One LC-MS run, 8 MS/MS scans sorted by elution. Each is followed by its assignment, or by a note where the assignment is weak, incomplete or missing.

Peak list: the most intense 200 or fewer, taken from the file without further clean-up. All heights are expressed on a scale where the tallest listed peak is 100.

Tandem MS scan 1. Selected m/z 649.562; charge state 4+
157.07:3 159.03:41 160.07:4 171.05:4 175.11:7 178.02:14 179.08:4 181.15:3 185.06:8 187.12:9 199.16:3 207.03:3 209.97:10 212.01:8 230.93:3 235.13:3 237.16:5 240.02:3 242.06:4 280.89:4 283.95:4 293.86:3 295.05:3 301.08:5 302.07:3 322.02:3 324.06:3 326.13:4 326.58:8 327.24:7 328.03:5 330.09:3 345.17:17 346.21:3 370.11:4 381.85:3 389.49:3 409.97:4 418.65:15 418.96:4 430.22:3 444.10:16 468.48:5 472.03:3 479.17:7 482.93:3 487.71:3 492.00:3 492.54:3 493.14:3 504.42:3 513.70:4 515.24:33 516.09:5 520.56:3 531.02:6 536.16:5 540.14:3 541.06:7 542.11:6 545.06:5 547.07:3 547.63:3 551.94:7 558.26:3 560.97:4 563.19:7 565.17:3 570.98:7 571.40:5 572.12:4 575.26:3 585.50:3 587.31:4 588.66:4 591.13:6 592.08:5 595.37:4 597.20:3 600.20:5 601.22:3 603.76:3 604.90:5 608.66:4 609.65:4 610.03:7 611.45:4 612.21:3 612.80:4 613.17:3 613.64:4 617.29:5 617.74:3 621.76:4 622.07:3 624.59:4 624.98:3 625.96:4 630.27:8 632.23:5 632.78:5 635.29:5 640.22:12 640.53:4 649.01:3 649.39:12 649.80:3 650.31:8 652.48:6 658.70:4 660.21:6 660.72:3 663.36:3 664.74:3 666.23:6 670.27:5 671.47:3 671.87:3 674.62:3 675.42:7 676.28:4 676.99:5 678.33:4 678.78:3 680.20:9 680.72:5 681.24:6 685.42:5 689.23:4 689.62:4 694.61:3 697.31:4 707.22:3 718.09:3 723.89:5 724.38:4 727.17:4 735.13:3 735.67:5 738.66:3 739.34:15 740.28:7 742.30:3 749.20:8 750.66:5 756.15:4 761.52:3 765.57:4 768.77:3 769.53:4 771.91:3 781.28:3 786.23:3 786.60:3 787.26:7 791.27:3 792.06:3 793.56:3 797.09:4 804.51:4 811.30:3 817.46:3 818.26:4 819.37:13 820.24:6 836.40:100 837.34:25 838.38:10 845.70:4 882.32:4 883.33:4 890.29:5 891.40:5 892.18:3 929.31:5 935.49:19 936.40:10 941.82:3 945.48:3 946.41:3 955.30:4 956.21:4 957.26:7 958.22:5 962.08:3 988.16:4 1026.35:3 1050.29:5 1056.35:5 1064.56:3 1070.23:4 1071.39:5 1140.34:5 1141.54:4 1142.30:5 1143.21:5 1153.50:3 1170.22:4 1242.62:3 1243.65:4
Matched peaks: 345.17 y3+ | 444.10 y4+ | 515.24 y5+ | 739.34 y7+ | 836.40 y8+ | 935.49 y9+ | 630.27 y16+++ | 680.20 a6+ | 418.65 b7++ or y8++ | 819.37 y8-NH3+ or b7-NH3+ | 516.09 y5+ iso1 | 740.28 y7+ iso1 | 837.34 y8+ iso1 | 936.40 y9+ iso1
Suggested sequence: KSVDDYQEC(cam)YLAM(cam)VPSHAVVAR
Est. probability: 0.35
Not ruled out: KSVDDYQE(cam)C(cam)YLAMVPSHAVVAR, 0.15; (cam)-KSVDDYQEC(cam)YLAMVPSHAVVAR, 0.10
Measured neutral mass: 2594.219 Da

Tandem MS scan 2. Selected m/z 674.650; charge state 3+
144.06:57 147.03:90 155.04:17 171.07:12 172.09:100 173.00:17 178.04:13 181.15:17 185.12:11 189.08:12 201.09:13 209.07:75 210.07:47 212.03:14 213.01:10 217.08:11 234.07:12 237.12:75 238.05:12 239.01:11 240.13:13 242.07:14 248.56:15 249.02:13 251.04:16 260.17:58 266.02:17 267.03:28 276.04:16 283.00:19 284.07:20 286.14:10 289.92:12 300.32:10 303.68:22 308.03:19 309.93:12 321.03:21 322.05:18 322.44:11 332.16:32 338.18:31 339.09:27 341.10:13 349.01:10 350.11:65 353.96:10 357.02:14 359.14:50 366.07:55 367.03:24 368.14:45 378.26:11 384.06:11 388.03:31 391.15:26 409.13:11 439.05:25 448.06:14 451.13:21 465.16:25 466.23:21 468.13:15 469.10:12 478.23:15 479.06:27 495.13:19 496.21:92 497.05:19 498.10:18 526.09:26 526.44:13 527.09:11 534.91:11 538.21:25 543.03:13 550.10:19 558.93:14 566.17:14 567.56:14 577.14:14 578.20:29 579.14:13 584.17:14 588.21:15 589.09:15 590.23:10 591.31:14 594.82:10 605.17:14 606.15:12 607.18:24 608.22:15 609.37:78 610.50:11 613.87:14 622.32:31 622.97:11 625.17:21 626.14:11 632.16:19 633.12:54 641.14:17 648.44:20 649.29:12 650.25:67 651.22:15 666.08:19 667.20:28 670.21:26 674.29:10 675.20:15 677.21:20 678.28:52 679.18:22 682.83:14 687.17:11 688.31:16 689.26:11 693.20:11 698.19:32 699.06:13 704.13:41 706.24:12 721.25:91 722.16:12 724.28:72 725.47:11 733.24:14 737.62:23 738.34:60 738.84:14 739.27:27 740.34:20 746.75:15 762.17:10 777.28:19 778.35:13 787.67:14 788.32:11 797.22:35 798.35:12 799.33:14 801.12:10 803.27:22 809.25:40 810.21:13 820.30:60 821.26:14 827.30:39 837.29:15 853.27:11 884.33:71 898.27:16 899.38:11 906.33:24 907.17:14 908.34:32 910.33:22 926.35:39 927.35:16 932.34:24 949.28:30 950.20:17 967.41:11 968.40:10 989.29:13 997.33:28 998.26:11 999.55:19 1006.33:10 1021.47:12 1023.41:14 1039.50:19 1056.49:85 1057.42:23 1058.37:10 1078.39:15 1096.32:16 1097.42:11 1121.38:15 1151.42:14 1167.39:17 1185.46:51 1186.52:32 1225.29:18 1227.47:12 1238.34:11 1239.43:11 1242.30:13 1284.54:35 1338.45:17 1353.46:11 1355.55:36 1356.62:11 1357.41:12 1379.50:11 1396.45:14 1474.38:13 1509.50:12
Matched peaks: 147.03 y1+ | 260.17 y2+ | 359.14 y3+ | 496.21 y4+ | 609.37 y5+ | 724.28 y6+ | 884.33 y7+ | 1056.49 y9+ | 1185.46 y10+ | 1284.54 y11+ | 1355.55 y12+ | 678.28 y12++ | 746.75 y13++ | 926.35 y16++ | 172.09 b1+ | 667.20 b5+ | 738.34 b6+ | 837.29 b7+ | 1023.41 b9+ | 242.07 y2-H2O+ | 478.23 y4-H2O+ | 591.31 y5-H2O+ | 283.00 b2-NH3+ | 384.06 b3-NH3+ | 721.25 b6-NH3+ | 820.30 b7-NH3+ | 144.06 a1+ | 650.25 b11++ or b5-NH3+ | 497.05 y4+ iso1 | 610.50 y5+ iso1 | 722.16 b6-NH3+ iso1 | 725.47 y6+ iso1 | 821.26 b7-NH3+ iso1 | 1057.42 y9+ iso1 | 1186.52 y10+ iso1 | 1356.62 y12+ iso1
Suggested sequence: (carb)-QQTEHAVEGDC(cam)DIHVLK
Est. probability: 0.85
Not ruled out: n/a
PTMs: carbamylation on the N-terminus and carbamidomethylation on C11
Chemical formula: C83H132N26O31S
Backbone bonds with an ion: 14 of 16
Measured neutral mass: 2020.928 Da
Order taken from the database: Q2-E4

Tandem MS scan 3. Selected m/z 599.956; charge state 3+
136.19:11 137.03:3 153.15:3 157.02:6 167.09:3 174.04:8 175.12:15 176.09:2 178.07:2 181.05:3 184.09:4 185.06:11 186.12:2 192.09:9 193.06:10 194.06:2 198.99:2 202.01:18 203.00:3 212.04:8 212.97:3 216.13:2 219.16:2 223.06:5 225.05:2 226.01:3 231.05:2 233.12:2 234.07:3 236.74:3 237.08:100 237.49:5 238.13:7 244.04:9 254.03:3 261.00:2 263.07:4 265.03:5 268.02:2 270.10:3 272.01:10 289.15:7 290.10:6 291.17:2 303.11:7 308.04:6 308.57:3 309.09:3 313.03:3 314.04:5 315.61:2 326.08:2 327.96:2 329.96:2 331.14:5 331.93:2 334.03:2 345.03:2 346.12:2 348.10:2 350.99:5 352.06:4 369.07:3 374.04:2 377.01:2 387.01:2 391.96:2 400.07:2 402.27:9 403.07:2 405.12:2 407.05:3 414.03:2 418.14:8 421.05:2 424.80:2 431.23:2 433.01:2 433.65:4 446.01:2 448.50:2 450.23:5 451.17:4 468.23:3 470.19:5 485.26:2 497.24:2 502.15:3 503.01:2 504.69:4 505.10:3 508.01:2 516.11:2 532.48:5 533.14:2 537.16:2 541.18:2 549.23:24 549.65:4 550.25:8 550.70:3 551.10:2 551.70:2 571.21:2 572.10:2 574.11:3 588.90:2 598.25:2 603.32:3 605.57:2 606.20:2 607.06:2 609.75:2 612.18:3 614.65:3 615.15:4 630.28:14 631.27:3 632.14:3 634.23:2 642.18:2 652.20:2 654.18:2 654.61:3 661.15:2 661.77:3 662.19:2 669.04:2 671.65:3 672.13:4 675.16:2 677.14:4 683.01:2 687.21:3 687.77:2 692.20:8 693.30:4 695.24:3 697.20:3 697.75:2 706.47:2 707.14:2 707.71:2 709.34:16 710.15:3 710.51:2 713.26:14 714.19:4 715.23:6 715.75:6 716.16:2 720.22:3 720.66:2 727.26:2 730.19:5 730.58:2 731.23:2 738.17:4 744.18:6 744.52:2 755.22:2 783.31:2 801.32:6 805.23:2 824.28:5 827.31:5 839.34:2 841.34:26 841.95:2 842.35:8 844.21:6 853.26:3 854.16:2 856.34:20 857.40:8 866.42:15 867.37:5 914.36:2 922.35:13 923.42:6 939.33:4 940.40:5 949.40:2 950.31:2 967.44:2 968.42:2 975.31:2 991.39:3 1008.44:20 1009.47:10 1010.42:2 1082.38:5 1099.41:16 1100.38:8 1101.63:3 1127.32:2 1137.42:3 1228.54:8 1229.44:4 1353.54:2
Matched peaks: 630.28 y5+ | 841.34 y7+ | 181.05 b1+ | 268.02 b2+ | 369.07 b3+ | 185.06 b3++ | 468.23 b4+ | 631.27 y5+ iso1
Suggested sequence: (carb)-HSTVFDNLPNPDDRK
Est. probability: 0.90
Not ruled out: n/a
PTMs: carbamylation on the N-terminus
Chemical formula: C76H116N24O27
Backbone bonds with an ion: 6 of 14
Measured neutral mass: 1796.846 Da
Order taken from the database: F5-L8, P9-N10, P11-K15

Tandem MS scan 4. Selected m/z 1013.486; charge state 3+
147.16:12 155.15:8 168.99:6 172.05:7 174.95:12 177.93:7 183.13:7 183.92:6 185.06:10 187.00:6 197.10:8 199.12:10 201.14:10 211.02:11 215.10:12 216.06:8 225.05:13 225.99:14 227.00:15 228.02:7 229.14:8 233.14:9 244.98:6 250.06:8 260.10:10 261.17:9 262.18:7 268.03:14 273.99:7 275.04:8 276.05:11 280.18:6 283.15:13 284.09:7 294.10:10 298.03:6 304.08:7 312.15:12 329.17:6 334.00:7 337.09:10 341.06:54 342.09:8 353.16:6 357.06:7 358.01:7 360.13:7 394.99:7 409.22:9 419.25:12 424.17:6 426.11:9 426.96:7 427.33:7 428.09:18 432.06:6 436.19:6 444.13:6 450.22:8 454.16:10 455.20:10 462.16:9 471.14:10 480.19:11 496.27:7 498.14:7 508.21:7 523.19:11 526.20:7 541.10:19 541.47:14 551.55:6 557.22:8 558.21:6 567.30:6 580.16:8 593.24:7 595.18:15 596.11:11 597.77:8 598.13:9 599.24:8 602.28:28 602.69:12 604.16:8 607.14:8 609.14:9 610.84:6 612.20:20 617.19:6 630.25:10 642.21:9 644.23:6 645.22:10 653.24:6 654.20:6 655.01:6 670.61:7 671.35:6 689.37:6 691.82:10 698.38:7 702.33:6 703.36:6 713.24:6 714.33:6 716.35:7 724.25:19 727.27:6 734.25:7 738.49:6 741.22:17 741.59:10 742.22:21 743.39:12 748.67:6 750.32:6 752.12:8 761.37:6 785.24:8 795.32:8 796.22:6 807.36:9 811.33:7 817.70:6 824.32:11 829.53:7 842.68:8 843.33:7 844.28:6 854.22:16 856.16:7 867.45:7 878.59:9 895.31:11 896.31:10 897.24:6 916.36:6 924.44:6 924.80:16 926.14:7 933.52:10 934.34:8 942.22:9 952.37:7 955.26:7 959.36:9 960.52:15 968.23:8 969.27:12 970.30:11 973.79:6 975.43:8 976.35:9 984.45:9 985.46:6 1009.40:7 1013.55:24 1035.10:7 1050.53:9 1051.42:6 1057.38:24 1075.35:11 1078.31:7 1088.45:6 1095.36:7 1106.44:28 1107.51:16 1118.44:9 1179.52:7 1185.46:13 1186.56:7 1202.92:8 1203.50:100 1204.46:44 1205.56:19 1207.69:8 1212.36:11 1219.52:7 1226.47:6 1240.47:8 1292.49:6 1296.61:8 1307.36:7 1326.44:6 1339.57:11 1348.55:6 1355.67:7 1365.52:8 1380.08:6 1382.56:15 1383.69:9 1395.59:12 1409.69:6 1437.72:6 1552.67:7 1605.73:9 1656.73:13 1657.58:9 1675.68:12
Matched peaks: 147.16 y1+ | 462.16 y4+ | 609.14 y5+ | 724.25 y6+ | 795.32 y7+ | 896.31 y8+ | 1009.40 y9+ | 1106.44 y10+ | 1203.50 y11+ | 602.28 y11++ | 1656.73 y15+ | 878.59 y16++ | 268.03 b2+ | 428.09 b3+ | 541.10 b4+ | 612.20 b5+ | 741.22 b6+ | 854.22 b7+ | 969.27 b8+ | 642.21 b11++ | 1382.56 b12+ | 691.82 b12++ | 444.13 y4-H2O+ | 1088.45 y10-H2O+ | 250.06 b2-H2O+ | 523.19 b4-H2O+ | 1365.52 b12-NH3+ | 897.24 y8+ iso1 | 1107.51 y10+ iso1 | 1204.46 y11+ iso1 | 1383.69 b12+ iso1 | 1657.58 y15+ iso1
Suggested sequence: (carb)-SHC(cam)IAEIDKDAVPENLPPLTADFAEDK
Est. probability: 0.85
Not ruled out: n/a
PTMs: carbamylation on the N-terminus and carbamidomethylation on C3
Chemical formula: C131H204N34O47S
Backbone bonds with an ion: 18 of 26
Measured neutral mass: 3037.436 Da
Order taken from the database: S1-H2, K9-A11, P13-L16, A24-D26

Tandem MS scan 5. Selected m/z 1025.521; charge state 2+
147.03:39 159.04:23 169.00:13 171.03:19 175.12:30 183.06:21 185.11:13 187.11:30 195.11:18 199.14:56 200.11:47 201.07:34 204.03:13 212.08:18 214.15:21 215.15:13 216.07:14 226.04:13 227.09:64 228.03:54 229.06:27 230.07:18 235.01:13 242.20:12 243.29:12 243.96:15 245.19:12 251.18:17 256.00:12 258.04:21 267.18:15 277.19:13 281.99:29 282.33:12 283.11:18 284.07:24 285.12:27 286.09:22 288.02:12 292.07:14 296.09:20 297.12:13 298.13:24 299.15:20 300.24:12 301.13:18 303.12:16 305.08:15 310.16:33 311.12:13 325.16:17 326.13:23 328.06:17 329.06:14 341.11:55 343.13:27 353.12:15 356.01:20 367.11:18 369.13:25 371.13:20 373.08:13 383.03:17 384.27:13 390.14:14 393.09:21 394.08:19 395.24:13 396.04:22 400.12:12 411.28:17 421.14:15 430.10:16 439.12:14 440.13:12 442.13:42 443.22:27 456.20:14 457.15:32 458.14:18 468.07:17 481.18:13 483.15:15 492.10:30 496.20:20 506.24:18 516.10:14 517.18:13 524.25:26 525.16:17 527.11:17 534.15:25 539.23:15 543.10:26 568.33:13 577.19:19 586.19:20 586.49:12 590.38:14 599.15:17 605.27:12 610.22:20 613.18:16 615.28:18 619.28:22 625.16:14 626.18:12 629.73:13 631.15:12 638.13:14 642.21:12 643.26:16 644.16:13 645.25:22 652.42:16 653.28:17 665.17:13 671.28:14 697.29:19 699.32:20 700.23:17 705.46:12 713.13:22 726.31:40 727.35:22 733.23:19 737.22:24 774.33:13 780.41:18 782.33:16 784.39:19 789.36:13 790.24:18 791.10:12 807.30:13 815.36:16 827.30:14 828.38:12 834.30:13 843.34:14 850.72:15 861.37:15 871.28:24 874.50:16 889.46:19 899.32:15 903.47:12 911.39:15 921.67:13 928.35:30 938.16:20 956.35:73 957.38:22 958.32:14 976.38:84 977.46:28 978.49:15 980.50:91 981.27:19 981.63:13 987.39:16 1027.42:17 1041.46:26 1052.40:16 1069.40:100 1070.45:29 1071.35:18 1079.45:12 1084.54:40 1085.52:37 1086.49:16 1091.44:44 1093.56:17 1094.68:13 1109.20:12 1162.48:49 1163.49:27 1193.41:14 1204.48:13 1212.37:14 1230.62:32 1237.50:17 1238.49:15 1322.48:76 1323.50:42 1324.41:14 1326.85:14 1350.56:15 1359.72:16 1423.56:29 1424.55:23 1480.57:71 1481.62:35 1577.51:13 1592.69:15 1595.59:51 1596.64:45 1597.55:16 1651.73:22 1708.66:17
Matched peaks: 147.03 y1+ | 310.16 y2+ | 457.15 y3+ | 586.19 y4+ | 699.32 y5+ | 980.50 y8+ | 1093.56 y9+ | 1230.62 y10+ | 1359.72 y11+ | 171.03 b2+ | 286.09 b3+ | 543.10 b5+ | 956.35 b8+ | 1069.40 b9+ | 1237.50 b11+ | 1350.56 b12+ | 1592.69 b14+ | 292.07 y2-H2O+ | 396.04 b4-H2O+ | 1052.40 b9-NH3+ | 258.04 a3+ | 957.38 b8+ iso1 | 1070.45 b9+ iso1 | 1094.68 y9+ iso1 | 1238.49 b11+ iso1
Suggested sequence: IGDQEFEHLPALLEFYK selected as M+1
Est. probability: 0.99
Not ruled out: n/a
PTMs: none
Chemical formula: C97H141N21O28
Backbone bonds with an ion: 13 of 16
Measured neutral mass: 2049.027 Da (M+1 peak)
Order taken from the database: I1-G2, Q4-E5, P10-A11

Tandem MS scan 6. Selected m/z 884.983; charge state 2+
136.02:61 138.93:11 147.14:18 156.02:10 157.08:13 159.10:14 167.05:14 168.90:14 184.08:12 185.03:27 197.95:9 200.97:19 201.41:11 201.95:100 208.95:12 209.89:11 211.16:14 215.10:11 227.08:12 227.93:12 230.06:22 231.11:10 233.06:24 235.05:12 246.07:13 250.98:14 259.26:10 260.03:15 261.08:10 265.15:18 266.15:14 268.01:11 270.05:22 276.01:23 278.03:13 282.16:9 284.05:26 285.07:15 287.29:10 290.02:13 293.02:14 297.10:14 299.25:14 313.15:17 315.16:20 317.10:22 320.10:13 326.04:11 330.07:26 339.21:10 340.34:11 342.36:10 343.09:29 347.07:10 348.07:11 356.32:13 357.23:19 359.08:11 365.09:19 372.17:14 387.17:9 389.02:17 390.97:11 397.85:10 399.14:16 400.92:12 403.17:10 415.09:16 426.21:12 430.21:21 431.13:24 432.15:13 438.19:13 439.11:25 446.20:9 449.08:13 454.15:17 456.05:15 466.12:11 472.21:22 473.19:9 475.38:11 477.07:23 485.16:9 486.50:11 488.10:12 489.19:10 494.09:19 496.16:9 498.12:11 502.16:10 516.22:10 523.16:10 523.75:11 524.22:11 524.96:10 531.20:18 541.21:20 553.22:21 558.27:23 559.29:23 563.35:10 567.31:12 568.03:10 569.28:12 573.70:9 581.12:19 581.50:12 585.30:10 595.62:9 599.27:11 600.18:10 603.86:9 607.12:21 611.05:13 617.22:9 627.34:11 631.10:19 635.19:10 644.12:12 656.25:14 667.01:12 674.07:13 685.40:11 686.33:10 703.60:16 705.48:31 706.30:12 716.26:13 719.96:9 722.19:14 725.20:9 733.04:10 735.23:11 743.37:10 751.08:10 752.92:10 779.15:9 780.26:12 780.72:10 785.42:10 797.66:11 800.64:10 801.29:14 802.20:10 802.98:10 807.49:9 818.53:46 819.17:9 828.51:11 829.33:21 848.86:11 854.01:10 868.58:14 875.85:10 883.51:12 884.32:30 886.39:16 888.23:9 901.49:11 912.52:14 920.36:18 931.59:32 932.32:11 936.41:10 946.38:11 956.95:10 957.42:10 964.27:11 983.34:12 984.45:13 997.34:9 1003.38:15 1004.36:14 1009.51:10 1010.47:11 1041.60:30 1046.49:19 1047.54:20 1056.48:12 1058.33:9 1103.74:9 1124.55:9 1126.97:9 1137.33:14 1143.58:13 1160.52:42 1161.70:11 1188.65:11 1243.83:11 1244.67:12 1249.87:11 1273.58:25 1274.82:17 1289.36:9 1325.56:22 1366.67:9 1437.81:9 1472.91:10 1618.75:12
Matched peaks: 147.14 y1+ | 260.03 y2+ | 317.10 y3+ | 430.21 y4+ | 558.27 y5+ | 705.48 y6+ | 818.53 y7+ | 931.59 y8+ | 1046.49 y9+ | 1160.52 y10+ | 1273.58 y11+ | 201.95 b2+ | 365.09 b3+ | 494.09 b4+ | 607.12 b5+ | 184.08 b2-H2O+ | 185.03 b2-NH3+ | 347.07 b3-H2O+ | 348.07 b3-NH3+ | 477.07 b4-NH3+ | 466.12 a4+ or y8++ | 136.02 imm(Y) | 706.30 y6+ iso1 | 1161.70 y10+ iso1
Suggested sequence: SNYELNDILFQLGIK selected as M+2
Est. probability: 0.90
Not ruled out: n/a
PTMs: none
Chemical formula: C81H127N19O25
Backbone bonds with an ion: 13 of 14
Measured neutral mass: 1767.951 Da (M+2 peak)
Order taken from the database: S1-N2

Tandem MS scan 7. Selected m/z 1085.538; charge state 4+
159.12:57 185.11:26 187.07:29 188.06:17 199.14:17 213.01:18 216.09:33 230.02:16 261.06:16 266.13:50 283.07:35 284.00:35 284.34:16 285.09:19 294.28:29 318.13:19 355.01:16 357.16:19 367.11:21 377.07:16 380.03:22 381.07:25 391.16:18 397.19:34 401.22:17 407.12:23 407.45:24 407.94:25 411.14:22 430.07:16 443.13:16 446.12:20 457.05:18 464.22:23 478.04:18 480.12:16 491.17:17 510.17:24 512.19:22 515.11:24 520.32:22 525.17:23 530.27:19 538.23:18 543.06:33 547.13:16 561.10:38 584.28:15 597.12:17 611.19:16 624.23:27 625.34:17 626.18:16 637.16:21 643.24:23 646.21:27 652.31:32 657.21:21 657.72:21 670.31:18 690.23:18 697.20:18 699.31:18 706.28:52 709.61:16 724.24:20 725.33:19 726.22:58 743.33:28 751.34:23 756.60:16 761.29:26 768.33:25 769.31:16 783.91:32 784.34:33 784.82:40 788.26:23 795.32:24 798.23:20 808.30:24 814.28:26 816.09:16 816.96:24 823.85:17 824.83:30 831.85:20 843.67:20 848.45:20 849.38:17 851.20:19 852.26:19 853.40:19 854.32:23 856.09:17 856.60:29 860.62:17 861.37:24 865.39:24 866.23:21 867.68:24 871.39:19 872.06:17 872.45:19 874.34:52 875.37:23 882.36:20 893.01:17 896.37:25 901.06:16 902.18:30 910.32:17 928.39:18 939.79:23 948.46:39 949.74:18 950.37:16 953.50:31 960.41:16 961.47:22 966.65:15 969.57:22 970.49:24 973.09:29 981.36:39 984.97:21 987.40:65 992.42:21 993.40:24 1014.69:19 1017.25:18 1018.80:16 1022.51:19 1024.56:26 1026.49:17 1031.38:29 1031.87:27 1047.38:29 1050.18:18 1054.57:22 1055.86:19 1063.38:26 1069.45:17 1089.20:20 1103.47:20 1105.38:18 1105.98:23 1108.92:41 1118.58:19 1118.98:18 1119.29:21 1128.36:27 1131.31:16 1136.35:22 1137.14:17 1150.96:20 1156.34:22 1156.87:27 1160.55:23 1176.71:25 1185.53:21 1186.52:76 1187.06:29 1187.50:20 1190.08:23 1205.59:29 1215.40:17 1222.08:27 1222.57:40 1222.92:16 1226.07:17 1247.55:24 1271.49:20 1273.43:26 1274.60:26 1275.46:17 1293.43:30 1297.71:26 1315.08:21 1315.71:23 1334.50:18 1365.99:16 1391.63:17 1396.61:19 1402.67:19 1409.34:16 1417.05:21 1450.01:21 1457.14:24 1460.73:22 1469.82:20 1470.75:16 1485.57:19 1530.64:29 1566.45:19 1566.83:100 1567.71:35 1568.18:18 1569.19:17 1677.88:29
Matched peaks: 407.12 y3+ | 520.32 y4+ | 706.28 y5+ | 993.40 y8+ | 1469.82 y12+ | 1566.83 y13+ | 784.34 y13++ | 1186.52 y20++ | 1222.57 y21++ | 1315.08 y22++ | 1396.61 y23++ | 216.09 b2+ | 478.04 b4+ | 761.29 b7+ | 874.34 b8+ | 987.40 b9+ | 1530.64 b14-NH3+ | 159.12 imm(W) | 875.37 b8+ iso1 | 1470.75 y12+ iso1 | 1567.71 y13+ iso1
Suggested sequence: TNFDPSVLLPSC(cam)TDYWAYFGSLTHPPLHESVTWIIFK
Est. probability: 0.90
Not ruled out: n/a
PTMs: carbamidomethylation on C12
Chemical formula: C206H292N46O56S
Backbone bonds with an ion: 15 of 36
Measured neutral mass: 4338.123 Da
Order taken from the database: T1-N2, F3-D4, P5-V7, P10-D14, Y18-H24, P26-E29, S30-T32, I35-K37

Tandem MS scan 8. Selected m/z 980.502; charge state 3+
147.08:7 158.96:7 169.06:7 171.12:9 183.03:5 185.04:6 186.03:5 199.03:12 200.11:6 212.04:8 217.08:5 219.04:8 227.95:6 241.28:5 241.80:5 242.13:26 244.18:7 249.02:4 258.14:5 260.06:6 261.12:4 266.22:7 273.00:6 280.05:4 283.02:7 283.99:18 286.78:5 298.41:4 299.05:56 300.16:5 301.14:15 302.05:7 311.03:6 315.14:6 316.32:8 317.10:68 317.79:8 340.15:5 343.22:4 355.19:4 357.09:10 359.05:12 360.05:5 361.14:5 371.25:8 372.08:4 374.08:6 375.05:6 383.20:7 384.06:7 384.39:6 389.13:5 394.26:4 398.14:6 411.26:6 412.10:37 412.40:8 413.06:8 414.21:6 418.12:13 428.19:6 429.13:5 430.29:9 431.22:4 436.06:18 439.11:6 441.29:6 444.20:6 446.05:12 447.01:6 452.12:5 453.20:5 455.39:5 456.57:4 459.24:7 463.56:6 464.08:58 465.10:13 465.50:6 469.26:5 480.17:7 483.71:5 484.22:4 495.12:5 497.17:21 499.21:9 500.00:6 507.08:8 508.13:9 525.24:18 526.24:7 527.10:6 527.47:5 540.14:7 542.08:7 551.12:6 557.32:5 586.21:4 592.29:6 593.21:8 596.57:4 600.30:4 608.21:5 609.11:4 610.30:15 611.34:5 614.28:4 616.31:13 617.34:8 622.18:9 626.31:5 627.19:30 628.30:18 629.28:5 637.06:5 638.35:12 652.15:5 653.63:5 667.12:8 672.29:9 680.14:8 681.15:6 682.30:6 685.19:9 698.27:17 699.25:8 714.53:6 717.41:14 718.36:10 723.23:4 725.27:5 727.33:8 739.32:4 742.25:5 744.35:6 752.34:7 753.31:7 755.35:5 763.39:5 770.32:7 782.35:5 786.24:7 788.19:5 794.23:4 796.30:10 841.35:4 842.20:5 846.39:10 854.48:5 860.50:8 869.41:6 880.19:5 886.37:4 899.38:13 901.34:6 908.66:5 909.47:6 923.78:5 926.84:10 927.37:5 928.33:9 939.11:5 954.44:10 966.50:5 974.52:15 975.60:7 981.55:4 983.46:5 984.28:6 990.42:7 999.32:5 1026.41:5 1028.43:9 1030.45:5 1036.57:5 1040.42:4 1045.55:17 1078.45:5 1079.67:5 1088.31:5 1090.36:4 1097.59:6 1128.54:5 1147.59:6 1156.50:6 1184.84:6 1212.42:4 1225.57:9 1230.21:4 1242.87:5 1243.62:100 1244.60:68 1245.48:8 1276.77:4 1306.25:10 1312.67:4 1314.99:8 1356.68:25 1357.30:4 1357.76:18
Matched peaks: 147.08 y1+ | 430.29 y4+ | 616.31 y5+ | 717.41 y6+ | 846.39 y7+ | 974.52 y8+ | 1045.55 y9+ | 1243.62 y11+ | 1356.68 y12+ | 464.08 b4+ | 627.19 b5+ | 698.27 b6+ | 1156.50 b10+ | 1225.57 y11-H2O+ | 299.05 b3-H2O+ | 446.05 b4-H2O+ | 928.33 b8-H2O+ | 242.13 y2-H2O+ or b2-H2O+ | 317.10 b3+ or y3+ | 465.10 b4+ iso1 | 699.25 b6+ iso1 | 975.60 y8+ iso1 | 1244.60 y11+ iso1
Suggested sequence: (carb)-DTGFYAFTLPADQIIPTAQETWLGLK
Est. probability: 0.80
Not ruled out: n/a
Measured neutral mass: 2938.484 Da

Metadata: Proteolytic enzyme: trypsin. The data were collected using HCD fragmentation. Fragment tolerance: 0.5 m/z.